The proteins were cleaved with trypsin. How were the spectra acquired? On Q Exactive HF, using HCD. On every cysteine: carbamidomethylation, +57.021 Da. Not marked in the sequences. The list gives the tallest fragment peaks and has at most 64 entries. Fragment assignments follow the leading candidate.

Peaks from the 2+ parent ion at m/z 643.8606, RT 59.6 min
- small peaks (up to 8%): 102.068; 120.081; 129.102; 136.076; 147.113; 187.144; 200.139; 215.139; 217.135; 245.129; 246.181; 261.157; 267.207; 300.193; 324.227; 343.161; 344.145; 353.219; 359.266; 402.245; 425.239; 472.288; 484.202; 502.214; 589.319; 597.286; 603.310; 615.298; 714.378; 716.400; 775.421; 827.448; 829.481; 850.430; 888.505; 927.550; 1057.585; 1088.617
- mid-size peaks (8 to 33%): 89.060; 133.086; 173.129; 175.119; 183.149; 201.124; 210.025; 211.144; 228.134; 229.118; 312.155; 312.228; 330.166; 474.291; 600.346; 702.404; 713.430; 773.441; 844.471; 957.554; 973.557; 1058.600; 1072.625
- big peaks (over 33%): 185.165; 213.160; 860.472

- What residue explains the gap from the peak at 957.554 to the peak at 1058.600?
  Difference 101.046, in line with threonine (T) (residue mass 101.048).

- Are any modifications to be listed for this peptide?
  No, nothing to report.

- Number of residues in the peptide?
  It has 11 residues.

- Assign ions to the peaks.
  y1 (175.119), a2 (201.124), b2 (229.118), b3-H2O (312.155), b3 (330.166), b4-H2O (425.239), y4 (472.288), y5 (600.346), y6 (713.430), y7-NH3 (827.448), y7 (844.471), y8 (957.554), y9 (1058.600)

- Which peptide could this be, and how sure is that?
  DLTLMLQSPLR, high, 99%

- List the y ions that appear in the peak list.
  y1, y4, y5, y6, y7, y8 and y9.

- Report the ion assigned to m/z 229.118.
  What appears at m/z 229.118 is b2, namely the first 2 residues (DL), charge 1+.

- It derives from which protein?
  Slr1704 protein (slr1704, P73207), residues 242 to 252.

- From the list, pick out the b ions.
  b2 and b3.